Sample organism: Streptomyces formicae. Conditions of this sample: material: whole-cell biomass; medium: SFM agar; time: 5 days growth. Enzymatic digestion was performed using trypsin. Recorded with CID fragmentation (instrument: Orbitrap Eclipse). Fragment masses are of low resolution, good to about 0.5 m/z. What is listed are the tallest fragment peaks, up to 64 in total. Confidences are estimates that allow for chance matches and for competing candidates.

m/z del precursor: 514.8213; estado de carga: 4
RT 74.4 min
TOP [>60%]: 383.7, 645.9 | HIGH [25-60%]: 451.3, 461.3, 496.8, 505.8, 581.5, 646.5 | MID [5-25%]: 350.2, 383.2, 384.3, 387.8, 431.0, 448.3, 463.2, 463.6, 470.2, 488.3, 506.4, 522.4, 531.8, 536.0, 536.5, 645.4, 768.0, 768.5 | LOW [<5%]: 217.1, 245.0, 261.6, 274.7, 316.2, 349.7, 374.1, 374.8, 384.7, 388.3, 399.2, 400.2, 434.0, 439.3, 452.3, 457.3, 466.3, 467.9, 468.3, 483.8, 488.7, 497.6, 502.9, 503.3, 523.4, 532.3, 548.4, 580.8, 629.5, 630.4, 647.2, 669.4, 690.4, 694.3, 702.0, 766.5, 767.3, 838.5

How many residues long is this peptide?
10 amino acid residues.

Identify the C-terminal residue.
Lysine (K).

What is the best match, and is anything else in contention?
[TMTpro]-K[TMTpro]DPLVEPFAK[TMTpro] (0.99)

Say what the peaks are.
y_1 451.3; y_2 522.4; y_3 669.4; y_4 766.5; y_4++ 383.7; y_5++ 448.3; b_4++ 531.8; b_5++ 581.5; b_6++ 645.9; y_1 isotope 452.3; y_2 isotope 523.4; y_4 isotope 767.3

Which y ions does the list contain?
y1, y2, y3, y4 and y5.

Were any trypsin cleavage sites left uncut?
The chain stayed uncut after K1, which makes 1.